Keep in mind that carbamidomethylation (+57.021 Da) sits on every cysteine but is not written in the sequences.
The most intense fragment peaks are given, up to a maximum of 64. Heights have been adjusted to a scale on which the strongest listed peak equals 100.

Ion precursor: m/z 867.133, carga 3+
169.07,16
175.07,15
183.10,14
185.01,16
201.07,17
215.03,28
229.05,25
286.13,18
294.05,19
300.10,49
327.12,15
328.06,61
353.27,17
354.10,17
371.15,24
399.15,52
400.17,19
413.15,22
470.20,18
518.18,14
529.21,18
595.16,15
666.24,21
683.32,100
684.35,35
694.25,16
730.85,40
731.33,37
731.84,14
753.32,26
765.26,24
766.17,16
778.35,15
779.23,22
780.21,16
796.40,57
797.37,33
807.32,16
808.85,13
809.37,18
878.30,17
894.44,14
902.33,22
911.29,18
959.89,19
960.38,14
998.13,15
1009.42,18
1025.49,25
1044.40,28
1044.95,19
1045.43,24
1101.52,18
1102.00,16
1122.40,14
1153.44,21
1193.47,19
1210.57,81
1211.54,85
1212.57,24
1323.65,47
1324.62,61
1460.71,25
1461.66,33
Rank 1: VDLAIAVDADGVHLGQNDIPLNIAR
ID confidence: secure
Other possibilities: none in contention
PTMs: none | Molecular formula: C113H187N33O37 | Calculated mass: 2598.3766 Da | Share of listed intensity explained: 50% | Cleavages seen: 15 of 24 | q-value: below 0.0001 | Order taken from the database: V1-D2, D8-D10, G11-V12, N17-D18, P20-A24
Ion assignments: [(175.07, "y1 +R"), (683.32, "y6"), (796.40, "y7 +I"), (1025.49, "y9 +ND"), (1153.44, "y10 +Q"), (1210.57, "y11 +G"), (1323.65, "y12 +L"), (1460.71, "y13 +H"), (730.85, "y13 2+"), (809.37, "y15 2+ +GV"), (959.89, "y18 2+ +DAD"), (1009.42, "y19 2+ +V"), (1044.40, "y20 2+ +A"), (1101.52, "y21 2+ +I"), (215.03, "b2 +VD"), (328.06, "b3 +L"), (399.15, "b4 +A"), (229.05, "y2-NH3"), (894.44, "y8-NH3"), (300.10, "a3"), (371.15, "a4"), (902.33, "b18 2+ or y17 2+"), (1193.47, "y23 2+ or y11-NH3"), (400.17, "b4 iso1"), (684.35, "y6 iso1")]

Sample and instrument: In terms of species, the sample is from Trichodesmium erythraeum IMS101. Sample details: strain: IMS101. Digestion enzyme: trypsin. The measurements were made on Orbitrap Fusion. Low-resolution MS/MS; allow 0.5 m/z on fragment masses.